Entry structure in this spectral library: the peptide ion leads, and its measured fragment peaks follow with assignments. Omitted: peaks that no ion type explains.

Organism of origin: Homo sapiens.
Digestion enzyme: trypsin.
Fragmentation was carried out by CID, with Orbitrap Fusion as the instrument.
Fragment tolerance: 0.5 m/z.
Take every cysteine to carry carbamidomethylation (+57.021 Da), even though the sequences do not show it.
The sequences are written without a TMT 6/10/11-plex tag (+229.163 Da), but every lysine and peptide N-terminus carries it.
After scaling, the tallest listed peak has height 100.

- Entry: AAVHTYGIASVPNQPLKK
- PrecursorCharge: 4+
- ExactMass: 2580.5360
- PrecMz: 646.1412
m/z  INTENSITY [%]  Annotation
355.35  23  b_5^2
372.31  3  b_2
376.34  9  y_1
465.31  37  b_7^2
471.33  8  b_3
472.57  35  y_4^2
521.95  46  b_8^2
548.56  11  b_9-H2O^2
557.45  100  b_9^2
591.99  89  b_10-H2O^2
600.95  12  b_10^2
608.38  10  b_4
609.25  4  b_4+i
691.64  19  y_8^2
735.14  71  y_9^2
770.76  69  y_10^2
827.22  16  y_11^2
855.80  40  y_12^2
937.53  16  y_13^2
943.63  13  y_4
944.60  9  y_4+i
987.85  9  y_14^2
Assignment confidence: confident, 99%

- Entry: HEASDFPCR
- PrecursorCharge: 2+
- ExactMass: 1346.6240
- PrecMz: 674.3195
m/z  INTENSITY [%]  Annotation
367.14  9  b_1
432.15  4  y_3
496.25  10  b_2
567.36  7  b_3
579.33  100  y_4
580.25  27  y_4+i
665.02  30  p-H2O^2
751.42  6  b_5-H2O
769.34  97  b_5
770.28  23  b_5+i
781.17  8  y_6
852.41  15  y_7
853.28  4  y_7+i
916.40  17  b_6
917.49  12  b_6+i
981.35  10  y_8
Assignment confidence: probable, 95%